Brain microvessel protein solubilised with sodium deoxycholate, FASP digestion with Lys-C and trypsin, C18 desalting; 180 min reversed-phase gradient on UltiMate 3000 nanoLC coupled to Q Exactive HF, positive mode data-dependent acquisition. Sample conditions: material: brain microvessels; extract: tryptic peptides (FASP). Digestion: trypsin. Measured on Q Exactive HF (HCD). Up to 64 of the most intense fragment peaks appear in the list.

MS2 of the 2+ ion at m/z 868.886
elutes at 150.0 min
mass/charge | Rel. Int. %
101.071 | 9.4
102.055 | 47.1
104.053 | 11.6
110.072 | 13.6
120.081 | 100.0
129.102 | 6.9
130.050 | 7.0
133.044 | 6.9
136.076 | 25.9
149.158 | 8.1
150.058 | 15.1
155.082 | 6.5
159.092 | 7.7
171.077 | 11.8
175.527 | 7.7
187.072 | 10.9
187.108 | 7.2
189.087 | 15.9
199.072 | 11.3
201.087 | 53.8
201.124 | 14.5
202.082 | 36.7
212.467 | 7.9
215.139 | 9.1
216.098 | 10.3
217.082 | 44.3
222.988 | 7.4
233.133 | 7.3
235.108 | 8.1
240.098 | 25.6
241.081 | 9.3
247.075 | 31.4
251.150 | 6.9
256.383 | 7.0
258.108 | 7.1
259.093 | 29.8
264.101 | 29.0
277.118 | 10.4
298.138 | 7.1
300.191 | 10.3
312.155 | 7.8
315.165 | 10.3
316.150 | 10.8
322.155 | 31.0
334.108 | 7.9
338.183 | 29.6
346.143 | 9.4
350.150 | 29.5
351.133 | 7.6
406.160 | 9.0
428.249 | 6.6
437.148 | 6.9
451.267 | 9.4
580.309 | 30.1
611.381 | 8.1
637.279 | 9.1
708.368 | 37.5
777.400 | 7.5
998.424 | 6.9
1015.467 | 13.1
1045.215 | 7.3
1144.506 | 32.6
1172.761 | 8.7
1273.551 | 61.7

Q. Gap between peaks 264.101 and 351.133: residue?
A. A gap of 87.032 fits serine (S), residue mass 87.032.

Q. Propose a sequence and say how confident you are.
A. ISHLEQC(cam)FEELSNM
Certainty: 99%

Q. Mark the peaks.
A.
101.07  Imm-Q
102.06  Imm-E
104.05  Imm-M
110.07  Imm-H
120.08  Imm-F
133.04  Imm-C(cam)
150.06  y(1)
201.12  b(2)
202.08  internal SN
240.10  internal EQ-H2O
241.08  internal EE-H2O
247.08  y(2)-NH3
251.15  internal HL
258.11  internal EQ
259.09  internal EE
264.10  y(2)
277.12  internal FE
315.17  internal LSN
334.11  y(3)-NH3
338.18  b(3)
351.13  y(3)
406.16  internal FEE
437.15  internal C(cam)FE
451.27  b(4)
580.31  b(5)
637.28  b(10)^2+
708.37  b(6)
1015.47  b(8)
1144.51  b(9)
1273.55  b(10)

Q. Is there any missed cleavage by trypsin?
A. No site was missed.